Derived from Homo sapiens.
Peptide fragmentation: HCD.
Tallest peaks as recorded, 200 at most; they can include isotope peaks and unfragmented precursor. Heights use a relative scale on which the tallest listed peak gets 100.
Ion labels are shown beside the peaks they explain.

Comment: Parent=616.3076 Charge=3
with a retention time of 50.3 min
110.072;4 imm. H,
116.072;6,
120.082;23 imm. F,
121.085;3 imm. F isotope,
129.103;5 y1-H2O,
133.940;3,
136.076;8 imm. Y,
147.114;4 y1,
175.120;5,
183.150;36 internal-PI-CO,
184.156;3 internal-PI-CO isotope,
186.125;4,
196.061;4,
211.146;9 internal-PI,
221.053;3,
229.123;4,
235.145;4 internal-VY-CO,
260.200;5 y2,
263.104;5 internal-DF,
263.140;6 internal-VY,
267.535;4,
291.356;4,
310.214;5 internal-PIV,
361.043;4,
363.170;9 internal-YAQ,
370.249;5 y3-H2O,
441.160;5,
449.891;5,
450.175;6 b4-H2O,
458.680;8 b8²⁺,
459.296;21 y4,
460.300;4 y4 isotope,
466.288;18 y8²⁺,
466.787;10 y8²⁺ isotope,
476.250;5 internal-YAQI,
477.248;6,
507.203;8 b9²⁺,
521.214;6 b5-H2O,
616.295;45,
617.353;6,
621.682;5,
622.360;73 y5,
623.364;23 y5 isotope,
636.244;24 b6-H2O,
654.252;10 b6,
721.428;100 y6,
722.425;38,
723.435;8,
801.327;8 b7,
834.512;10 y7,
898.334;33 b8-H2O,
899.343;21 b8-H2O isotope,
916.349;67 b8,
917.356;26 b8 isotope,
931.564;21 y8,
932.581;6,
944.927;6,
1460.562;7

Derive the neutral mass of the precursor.
By the relation M = (m/z − 1.00728) × 3, M is 1845.901 Da.

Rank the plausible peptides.
ENHSADFDPIVYAQIK
P(correct): 99%
Other possibilities: none

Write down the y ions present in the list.
y1, y2, y4, y5, y6, y7 and y8.

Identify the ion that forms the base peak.
Assignment for m/z 721.428: y6, i.e. the last 6 residues (VYAQIK), charge 1+.

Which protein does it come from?
Transmembrane protein C1orf162 (C1orf162, Q8NEQ5), residues 137 to 152.

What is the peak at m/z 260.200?
Assignment for m/z 260.200: y2, i.e. the last 2 residues (IK), charge 1+.